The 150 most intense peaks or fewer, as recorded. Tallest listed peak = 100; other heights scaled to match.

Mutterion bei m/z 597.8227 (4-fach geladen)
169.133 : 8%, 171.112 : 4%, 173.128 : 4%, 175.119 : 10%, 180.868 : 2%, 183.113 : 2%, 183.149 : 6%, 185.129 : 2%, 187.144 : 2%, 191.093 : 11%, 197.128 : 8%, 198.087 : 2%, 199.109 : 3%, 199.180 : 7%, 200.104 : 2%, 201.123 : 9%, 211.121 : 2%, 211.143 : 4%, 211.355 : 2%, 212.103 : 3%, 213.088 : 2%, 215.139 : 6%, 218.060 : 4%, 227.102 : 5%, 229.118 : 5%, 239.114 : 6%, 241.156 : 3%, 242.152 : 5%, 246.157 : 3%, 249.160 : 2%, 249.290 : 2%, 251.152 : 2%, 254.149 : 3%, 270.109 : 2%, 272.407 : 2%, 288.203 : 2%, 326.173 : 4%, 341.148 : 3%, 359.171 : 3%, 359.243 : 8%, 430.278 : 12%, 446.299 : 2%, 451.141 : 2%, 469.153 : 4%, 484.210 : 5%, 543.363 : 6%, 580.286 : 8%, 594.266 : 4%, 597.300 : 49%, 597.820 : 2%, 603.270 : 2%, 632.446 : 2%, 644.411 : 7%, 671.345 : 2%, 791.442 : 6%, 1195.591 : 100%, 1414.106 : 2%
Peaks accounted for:
175.119  y1 +R
288.203  y2 +L
359.243  y3 +A
430.278  y4 +A
543.363  y5 +L
644.411  y6 +T
229.118  b2 +LD
201.123  a2
597.820  precursor++++
Candidates, best first: {"LDIPVFHDDQHGTAVVTLAALR": "90%"}
Mods: none | Formula: C107H170N30O32 | Calculated mass: 2387.2597 Da | Precursor mass error: +0.8 ppm | Cleavages seen: 7 of 21 | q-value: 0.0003 | Organism: Streptomyces rimosus | Residues the ladder does not order: L1-D2, I3-V16

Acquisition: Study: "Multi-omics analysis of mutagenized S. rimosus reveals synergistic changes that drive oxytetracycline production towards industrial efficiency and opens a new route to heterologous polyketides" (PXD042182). Sampled organism(s): Streptomyces rimosus subsp. rimosus. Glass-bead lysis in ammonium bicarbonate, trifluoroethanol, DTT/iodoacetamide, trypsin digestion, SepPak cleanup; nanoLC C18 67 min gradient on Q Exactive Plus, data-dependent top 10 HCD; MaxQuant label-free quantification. Sample conditions: material: cells. Protease: trypsin. Processing: isotope clusters collapsed and converted to charge 1; other peaks left as measured.